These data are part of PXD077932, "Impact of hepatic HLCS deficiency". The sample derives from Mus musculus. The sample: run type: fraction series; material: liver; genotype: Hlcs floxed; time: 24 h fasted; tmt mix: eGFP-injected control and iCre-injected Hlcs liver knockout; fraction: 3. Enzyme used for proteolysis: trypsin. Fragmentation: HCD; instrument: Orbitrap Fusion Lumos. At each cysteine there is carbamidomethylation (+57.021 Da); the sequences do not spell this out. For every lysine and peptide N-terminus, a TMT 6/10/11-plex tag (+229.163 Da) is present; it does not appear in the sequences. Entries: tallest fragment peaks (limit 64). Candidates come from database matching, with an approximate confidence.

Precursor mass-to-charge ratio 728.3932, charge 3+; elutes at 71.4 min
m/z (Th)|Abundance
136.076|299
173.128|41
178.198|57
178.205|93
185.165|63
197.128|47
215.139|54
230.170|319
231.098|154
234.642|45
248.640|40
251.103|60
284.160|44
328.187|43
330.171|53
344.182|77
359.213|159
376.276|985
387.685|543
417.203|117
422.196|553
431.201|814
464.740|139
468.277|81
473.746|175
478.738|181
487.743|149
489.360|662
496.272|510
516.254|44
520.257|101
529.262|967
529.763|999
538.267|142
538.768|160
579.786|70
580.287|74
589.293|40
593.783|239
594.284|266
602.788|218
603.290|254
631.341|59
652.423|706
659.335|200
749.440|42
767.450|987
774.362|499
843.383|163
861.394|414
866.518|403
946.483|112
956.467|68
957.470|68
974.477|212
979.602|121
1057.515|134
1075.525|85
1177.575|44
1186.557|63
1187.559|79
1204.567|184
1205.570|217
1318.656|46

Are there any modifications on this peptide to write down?
No reportable modification.

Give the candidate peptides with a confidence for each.
EHYDSLTELVDYLK, probability 0.99

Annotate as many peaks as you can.
Y immonium: 136.076
int. LT-H2O: 197.128
int. LT: 215.139
whole tag: 230.170
int. TE: 231.098
b2++: 248.640
int. LVD: 328.187
b3++: 330.171
int. LTE: 344.182
b1: 359.213
y1: 376.276
b4++: 387.685
b5-H2O++: 422.196
b5++: 431.201
a2: 468.277
b6-H2O++: 478.738
b6++: 487.743
y2: 489.360
b2: 496.272
b7-H2O++: 529.262
b7-H2O++ isotope: 529.763
b7++: 538.267
b7++ isotope: 538.768
b8-H2O++: 593.783
b8-H2O++ isotope: 594.284
b8++: 602.788
b8++ isotope: 603.290
a3: 631.341
y3: 652.423
b3: 659.335
y4-H2O: 749.440
y4: 767.450
b4: 774.362
b5-H2O: 843.383
b5: 861.394
y5: 866.518
a6: 946.483
b6-H2O: 956.467
b6-H2O isotope: 957.470
b6: 974.477
y6: 979.602
b7-H2O: 1057.515
b7: 1075.525
b8-H2O: 1186.557
b8-H2O isotope: 1187.559
b8: 1204.567
b8 isotope: 1205.570

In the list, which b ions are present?
b1, b2, b3, b4, b5, b6, b7 and b8.

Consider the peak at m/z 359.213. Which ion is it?
The identity of the m/z 359.213 peak is b1: the first residue (E), charge 1+.

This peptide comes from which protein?
Metalloreductase STEAP4 (Steap4, Q923B6), residues 84 to 97.

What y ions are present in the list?
y1, y2, y3, y4, y5 and y6.